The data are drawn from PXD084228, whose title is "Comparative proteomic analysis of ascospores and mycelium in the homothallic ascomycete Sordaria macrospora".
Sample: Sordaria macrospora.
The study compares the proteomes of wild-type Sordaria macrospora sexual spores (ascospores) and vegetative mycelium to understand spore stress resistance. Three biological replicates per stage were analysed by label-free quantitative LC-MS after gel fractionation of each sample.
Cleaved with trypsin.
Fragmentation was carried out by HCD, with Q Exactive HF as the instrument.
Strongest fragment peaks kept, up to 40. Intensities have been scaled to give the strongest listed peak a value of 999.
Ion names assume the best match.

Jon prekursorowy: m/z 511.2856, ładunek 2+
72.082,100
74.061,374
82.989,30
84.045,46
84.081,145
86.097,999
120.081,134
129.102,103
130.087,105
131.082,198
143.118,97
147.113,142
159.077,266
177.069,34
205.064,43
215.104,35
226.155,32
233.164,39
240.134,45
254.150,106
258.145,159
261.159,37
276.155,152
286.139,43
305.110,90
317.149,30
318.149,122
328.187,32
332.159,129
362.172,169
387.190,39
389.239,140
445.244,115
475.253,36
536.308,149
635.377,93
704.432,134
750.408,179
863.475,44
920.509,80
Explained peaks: y1 (147.11), y2 (276.16), y3 (389.24), y4 (536.31), y5 (635.38), y6 (750.41), y8 (920.51), b2 (159.08), b4 (387.19), y1-H2O (129.10), y1-NH3 (130.09), y2-H2O (258.15), b3-H2O (254.15), a1 (74.06), a2 (131.08), int(DV) (215.10), int(FI-CO) (233.16), int(FI) (261.16), int(GLD) (286.14), int(LDV) (328.19), int(DVF) (362.17), int(LDVF) (475.25), imm(V) (72.08), imm(E-H2O) (84.05), imm(K-NH3) (84.08), imm(L/I) (86.10), imm(F) (120.08)
Sequences that fit:
1. TGLDVFIEK | confident, 99%
Chemical formula: C47H76N10O15 | Calculated monoisotopic mass: 1020.5492 Da | Mass error: +7.3 ppm | Explained intensity: 81% | Organism: Sordaria macrospora | Residues the ladder does not order: none